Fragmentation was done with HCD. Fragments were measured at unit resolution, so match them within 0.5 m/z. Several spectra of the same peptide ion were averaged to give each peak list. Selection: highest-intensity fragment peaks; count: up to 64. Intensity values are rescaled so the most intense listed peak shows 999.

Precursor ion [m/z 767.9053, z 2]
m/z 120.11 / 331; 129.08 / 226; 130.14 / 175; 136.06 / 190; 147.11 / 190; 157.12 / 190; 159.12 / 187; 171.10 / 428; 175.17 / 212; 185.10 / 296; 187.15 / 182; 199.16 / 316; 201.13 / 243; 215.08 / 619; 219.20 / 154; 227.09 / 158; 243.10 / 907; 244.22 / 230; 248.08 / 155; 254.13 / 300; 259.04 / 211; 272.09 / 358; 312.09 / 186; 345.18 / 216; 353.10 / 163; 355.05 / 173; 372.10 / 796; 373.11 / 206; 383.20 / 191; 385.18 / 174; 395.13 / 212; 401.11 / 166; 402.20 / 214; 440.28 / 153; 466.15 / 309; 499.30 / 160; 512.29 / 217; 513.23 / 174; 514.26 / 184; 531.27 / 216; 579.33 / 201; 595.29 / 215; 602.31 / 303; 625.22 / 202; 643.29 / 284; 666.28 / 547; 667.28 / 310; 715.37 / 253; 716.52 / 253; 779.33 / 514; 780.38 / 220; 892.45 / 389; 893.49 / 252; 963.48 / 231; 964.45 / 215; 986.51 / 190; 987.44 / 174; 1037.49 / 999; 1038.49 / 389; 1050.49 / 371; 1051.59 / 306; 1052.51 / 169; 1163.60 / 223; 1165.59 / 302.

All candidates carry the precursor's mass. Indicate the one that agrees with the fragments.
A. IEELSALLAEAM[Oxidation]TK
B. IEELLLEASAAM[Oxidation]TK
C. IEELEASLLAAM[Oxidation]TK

The answer is A.

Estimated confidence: 99%
Labelled peaks: b2 at 243.10, b3 at 372.10, a2 at 215.08, y6 at 666.28, y7 at 779.33, y8 at 892.45, y10 at 1050.49, y6 isotope at 667.28, y4 at 466.15, y10 isotope at 1051.59, b6 at 643.29, y8 isotope at 893.49, y9 at 963.48, y1-H2O at 129.08, y11 at 1163.60, y7 isotope at 780.38, y5 at 595.29, y3 at 395.13, b3 isotope at 373.11, b6-H2O at 625.22, y1 at 147.11, y2 at 248.08